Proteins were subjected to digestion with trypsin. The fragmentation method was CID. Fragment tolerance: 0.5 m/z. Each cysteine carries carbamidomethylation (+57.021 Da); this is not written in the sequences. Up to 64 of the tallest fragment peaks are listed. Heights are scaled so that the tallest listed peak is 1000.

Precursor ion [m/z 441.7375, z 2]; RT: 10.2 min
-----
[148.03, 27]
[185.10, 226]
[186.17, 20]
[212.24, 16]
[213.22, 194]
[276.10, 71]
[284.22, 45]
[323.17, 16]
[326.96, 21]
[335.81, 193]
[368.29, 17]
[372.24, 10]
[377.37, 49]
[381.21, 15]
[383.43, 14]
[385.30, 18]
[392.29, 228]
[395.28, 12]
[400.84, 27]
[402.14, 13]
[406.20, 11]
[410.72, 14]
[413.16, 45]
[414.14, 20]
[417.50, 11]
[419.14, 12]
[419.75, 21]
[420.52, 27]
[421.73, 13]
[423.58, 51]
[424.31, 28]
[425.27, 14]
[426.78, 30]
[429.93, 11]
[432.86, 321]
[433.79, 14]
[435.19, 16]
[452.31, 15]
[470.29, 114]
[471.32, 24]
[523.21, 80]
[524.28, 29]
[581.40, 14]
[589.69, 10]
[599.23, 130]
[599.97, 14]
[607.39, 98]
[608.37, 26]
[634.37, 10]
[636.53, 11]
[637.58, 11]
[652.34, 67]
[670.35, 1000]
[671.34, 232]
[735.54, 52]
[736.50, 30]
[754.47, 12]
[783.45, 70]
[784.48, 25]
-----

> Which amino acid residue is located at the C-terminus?
Glutamate, i.e. E.

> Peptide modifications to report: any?
Nope.

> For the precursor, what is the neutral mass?
881.460 Da, calculated as (m/z − 1.00728) × 2.

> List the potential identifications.
VLAEGHKE (prob. 99%)

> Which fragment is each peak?
148.03: y1
185.10: a2
213.22: b2
276.10: y2
284.22: b3
335.81: y6(2+)
392.29: y7(2+)
432.86: precursor-18(2+)
470.29: y4 or b5
599.23: y5
607.39: b6
608.37: b6 M+1
652.34: y6-18
670.35: y6
671.34: y6 M+1
735.54: b7
736.50: b7 M+1
783.45: y7
784.48: y7 M+1

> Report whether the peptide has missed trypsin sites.
1 missed: after K7.

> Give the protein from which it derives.
Manganese transport system ATP-binding protein MntB (mntB, O34338), residues 243 to 250.